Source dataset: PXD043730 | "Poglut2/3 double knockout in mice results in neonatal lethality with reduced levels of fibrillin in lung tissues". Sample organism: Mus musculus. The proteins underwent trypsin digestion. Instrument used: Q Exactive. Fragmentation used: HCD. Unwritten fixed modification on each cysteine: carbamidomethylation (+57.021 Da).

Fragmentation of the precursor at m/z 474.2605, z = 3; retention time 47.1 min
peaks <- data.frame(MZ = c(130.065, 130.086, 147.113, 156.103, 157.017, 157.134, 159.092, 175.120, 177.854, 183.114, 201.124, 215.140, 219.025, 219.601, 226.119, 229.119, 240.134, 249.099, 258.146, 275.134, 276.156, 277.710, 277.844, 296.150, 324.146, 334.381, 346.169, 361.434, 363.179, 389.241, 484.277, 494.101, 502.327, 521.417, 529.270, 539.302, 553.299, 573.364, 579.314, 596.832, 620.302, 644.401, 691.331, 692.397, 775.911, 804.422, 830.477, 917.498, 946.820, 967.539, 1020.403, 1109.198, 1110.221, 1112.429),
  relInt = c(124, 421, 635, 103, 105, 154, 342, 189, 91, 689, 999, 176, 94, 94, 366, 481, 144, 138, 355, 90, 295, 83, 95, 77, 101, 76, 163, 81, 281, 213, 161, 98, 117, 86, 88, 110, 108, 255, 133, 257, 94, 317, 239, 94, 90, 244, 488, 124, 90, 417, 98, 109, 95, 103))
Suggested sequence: IDPQHWAALLEK
Confidence: 99%
Molecular formula: C66H101N17O18
Bond coverage: 9 of 11
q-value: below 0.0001
Protein: Immunoglobulin superfamily member 10 (Igsf10, Q3V1M1)
Protein positions: 751-762
Neutral mass: 1419.760 Da
Stretches of unproven order: I1-D2, P3-Q4
Peak assignments: y_1-NH3+ 130.086 | y_1+ 147.113 | immonium W 159.092 | a_2+ 201.124 | int PQ 226.119 | b_2+ 229.119 | y_2-H2O+ 258.146 | y_2+ 276.156 | b_5++ 296.150 | int HW 324.146 | int PQH 363.179 | y_3+ 389.241 | y_8++ 484.277 | y_4+ 502.327 | y_9-H2O++ 539.302 | y_5+ 573.364 | y_10++ 596.832 | y_6+ 644.401 | int PQHWAA 691.331 | y_7+ 830.477 | y_8+ 967.539